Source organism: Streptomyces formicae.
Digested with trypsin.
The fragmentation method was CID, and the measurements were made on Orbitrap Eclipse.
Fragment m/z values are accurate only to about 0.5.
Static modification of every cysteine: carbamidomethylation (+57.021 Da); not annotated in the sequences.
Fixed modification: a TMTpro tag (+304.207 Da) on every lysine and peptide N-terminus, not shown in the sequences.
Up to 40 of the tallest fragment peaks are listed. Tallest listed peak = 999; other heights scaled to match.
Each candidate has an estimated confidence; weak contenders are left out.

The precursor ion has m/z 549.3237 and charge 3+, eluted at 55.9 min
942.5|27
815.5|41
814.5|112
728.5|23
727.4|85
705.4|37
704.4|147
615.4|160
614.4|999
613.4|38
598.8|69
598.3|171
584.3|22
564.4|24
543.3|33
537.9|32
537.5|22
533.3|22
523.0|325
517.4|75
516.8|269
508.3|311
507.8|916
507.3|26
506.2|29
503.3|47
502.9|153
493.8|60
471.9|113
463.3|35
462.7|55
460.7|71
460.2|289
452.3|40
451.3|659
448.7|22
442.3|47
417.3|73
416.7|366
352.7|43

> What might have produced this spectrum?
HYVQSIYK
P(correct): 99%

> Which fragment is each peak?
451.3 = y1 | 614.4 = y2 | 727.4 = y3 | 814.5 = y4 | 942.5 = y5 | 471.9 = y5++ | 442.3 = b1 | 704.4 = b3 | 352.7 = b3++ | 416.7 = b4++ | 460.2 = b5++ | 516.8 = b6++ | 598.3 = b7++ | 507.8 = b6-H2O++ | 452.3 = y1 isotope | 615.4 = y2 isotope | 705.4 = b3 isotope | 728.5 = y3 isotope | 815.5 = y4 isotope